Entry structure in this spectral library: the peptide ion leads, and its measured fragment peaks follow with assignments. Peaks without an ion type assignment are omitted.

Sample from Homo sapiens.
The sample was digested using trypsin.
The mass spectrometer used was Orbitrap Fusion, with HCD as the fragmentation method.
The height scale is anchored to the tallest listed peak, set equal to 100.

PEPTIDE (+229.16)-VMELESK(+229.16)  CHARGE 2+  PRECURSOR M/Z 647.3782
230.170	100	tag ion
301.243	41	a1+
329.238	66	b1+
376.275	24	y1+
460.279	22	b2+
463.307	47	y2+
561.328	9	a3+
589.321	46	b3+
592.350	34	y3+
638.372	12	precursor-H2O++
674.409	5	a4+
702.406	28	b4+
705.436	33	y4+
803.457	6	a5+
831.450	47	b5+
834.479	35	y5+
918.482	14	b6+
965.517	97	y6+
How sure: 99%